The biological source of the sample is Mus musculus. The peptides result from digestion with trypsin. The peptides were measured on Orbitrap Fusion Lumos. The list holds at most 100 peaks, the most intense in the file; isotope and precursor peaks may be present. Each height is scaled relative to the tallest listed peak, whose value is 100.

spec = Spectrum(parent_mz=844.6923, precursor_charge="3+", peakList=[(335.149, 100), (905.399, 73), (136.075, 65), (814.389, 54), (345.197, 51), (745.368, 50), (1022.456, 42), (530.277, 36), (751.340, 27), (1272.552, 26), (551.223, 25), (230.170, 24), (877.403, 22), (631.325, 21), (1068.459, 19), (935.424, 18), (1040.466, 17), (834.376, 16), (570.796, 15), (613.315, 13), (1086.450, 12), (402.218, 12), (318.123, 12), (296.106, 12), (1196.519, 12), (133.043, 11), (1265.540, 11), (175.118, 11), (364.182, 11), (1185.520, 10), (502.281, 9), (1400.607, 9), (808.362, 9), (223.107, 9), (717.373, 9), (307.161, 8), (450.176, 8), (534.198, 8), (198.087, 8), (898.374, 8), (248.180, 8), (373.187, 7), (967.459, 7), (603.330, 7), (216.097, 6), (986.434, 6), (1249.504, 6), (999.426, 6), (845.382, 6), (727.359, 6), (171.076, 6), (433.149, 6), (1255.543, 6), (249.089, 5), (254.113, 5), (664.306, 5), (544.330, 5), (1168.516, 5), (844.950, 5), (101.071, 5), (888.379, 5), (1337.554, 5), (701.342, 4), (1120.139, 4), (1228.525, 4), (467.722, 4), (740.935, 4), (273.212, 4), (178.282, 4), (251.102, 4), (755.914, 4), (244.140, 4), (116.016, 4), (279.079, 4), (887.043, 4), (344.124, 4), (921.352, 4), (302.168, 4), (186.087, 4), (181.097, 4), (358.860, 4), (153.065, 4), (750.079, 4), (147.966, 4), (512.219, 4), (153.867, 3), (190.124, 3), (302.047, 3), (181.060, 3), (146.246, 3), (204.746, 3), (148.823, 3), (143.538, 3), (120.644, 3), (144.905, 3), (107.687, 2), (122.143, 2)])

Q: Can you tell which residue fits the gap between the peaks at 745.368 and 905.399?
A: The separation is 160.031, consistent with cysteine (C) with carbamidomethylation at residue mass 160.031.

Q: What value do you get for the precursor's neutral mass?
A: The value is 2531.055 Da, the product of (m/z − 1.00728) and 3.

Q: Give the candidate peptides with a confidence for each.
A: (tmt)-N(deam)GQTNC(cam)YQSYSTM(ox)SITDC(cam)R (prob. 99%)

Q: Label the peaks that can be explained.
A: [(175.12, "y(1)"), (335.15, "y(2)"), (450.18, "y(3)"), (551.22, "y(4)"), (664.31, "y(5)"), (751.34, "y(6)"), (898.37, "y(7)"), (999.43, "y(8)"), (1086.45, "y(9)"), (345.20, "b(1)"), (402.22, "b(2)"), (530.28, "b(3)"), (631.33, "b(4)"), (745.37, "b(5)"), (905.40, "b(6)"), (1068.46, "b(7)"), (1196.52, "b(8)"), (318.12, "y(2)-17"), (433.15, "y(3)-17"), (534.20, "y(4)-17"), (834.38, "y(7)-64"), (935.42, "y(8)-64"), (1022.46, "y(9)-64"), (1185.52, "y(10)-64"), (1272.55, "y(11)-64"), (1400.61, "y(12)-64"), (613.32, "b(4)-18"), (727.36, "b(5)-18"), (888.38, "b(6)-17"), (1265.54, "b(9)-18"), (502.28, "a(3)"), (603.33, "a(4)"), (717.37, "a(5)"), (877.40, "a(6)"), (1040.47, "a(7)"), (1168.52, "a(8)"), (186.09, "internal-GQ"), (198.09, "internal-TN-18"), (216.10, "internal-TN"), (223.11, "internal-SY-28"), (249.09, "internal-TM(ox)"), (251.10, "internal-SY"), (302.17, "internal-SIT"), (101.07, "Imm-Q"), (133.04, "Imm-C(cam)"), (136.08, "Imm-Y"), (230.17, "whole tag")]

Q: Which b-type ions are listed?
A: b1, b2, b3, b4, b5, b6, b7 and b8.

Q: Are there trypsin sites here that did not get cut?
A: None present.